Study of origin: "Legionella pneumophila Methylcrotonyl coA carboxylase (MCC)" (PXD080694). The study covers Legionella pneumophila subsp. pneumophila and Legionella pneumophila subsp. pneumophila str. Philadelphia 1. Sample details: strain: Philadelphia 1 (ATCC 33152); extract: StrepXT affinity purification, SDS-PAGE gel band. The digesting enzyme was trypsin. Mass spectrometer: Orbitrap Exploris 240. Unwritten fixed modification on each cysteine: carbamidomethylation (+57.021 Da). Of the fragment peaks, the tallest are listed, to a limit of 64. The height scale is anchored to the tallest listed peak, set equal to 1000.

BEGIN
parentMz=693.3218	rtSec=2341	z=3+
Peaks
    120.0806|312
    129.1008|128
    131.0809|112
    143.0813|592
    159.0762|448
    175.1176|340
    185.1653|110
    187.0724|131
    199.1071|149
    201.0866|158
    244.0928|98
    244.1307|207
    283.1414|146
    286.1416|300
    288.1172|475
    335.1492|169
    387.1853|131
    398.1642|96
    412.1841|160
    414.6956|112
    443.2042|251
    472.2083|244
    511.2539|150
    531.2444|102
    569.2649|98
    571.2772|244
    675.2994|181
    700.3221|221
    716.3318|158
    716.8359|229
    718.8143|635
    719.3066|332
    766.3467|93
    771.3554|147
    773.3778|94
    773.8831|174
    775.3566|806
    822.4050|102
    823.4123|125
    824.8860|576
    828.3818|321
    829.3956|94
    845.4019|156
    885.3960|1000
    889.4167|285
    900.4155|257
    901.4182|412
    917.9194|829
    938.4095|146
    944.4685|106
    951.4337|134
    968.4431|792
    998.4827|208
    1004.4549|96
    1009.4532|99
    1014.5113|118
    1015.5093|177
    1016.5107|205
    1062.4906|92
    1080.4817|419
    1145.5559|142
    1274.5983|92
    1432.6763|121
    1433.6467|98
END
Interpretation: AATGEVISAEELGGAEVHCR and a sodium ion in place of a proton (+21.982 Da), position not fixed by the fragments - high
Protein: Propionyl CoA carboxylase beta subunit (lpg1827, Q5ZUH1)
Location: 221-240
Species: Legionella pneumophila
Marked peaks: y1 +R = 175.1176 | y2 +C = 335.1492 | y3 +H = 472.2083 | y4 +V = 571.2772 | y4^2 = 286.1416 | y5 +E = 700.3221 | y6 +A = 771.3554 | y7 +G = 828.3818 | y7^2 = 414.6956 | y8 +G = 885.3960 | y8^2 = 443.2042 | y9 +L = 998.4827 | y12^2 +AE(+21.98)E = 675.2994 | y13^2 +S = 718.8143 | y14^2 +I = 775.3566 | y15^2 +V = 824.8860 | y16^2 +E = 889.4167 | y17^2 +G = 917.9194 | y18^2 +T = 968.4431 | b2 +AA = 143.0813 | b3 +T = 244.1307 | b10 = 951.4337 | b11 +E = 1080.4817 | y14-H2O^2 = 766.3467 | b4-H2O = 283.1414 | b5-H2O = 412.1841 | b6-H2O = 511.2539 | internal-TG-CO = 131.0809 | internal-TG = 159.0762 | internal-GE = 187.0724 | internal-AE = 201.0866 | internal-TGE = 288.1172 | internal-TGEV = 387.1853